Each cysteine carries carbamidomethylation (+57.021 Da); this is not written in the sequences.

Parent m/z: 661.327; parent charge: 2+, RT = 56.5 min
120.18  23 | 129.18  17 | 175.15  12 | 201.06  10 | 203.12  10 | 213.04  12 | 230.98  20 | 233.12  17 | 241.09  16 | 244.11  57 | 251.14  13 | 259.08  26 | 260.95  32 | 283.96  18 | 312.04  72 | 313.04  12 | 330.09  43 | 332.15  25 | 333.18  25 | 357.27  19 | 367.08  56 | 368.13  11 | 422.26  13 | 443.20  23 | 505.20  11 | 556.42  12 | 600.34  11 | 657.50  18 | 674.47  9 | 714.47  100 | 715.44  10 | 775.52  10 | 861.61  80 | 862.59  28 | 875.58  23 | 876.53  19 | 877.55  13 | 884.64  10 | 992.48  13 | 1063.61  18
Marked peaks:
  244.11 y2 +PK
  357.27 y3 +L
  556.42 y5 +AQ
  657.50 y6 +T
  714.47 y7 +G
  861.61 y8 +F
  992.48 y9 +M
  1063.61 y10 +A
  259.08 b2 +EE
  330.09 b3 +A
  129.18 y1-H2O
  241.09 b2-H2O
  312.04 b3-H2O
  443.20 b4-H2O
  230.98 a2
  120.18 imm(F)
  715.44 y7 M+1
  862.59 y8 M+1
Top hit: EEAMFGTAQLPK
Estimated probability: 99%
Modified residues: none | Molecular formula: C58H92N14O19S | Theoretical neutral mass: 1320.6384 Da | Cleavages seen: 8 of 11 | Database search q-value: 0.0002 | Protein match: Serine--tRNA ligase (serS, A9VY49) | Position in protein: 203-214 | Protein's organism: Methylorubrum extorquens | Order taken from the database: A8-Q9, P11-K12

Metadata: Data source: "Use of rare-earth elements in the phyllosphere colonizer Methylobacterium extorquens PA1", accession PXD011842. Organism of origin: Methylorubrum extorquens PA1. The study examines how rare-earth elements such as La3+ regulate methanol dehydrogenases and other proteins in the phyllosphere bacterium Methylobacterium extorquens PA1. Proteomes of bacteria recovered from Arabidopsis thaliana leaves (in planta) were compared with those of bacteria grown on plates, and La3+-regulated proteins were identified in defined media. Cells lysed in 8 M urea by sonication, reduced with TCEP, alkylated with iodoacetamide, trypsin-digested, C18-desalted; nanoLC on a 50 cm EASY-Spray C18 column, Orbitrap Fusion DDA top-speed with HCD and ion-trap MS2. Sample conditions: strain: PA1; material: bacterial cells. Protease for the digest: trypsin. MS2 spectra: HCD, acquired on Orbitrap Fusion. Fragment m/z values are accurate only to about 0.5.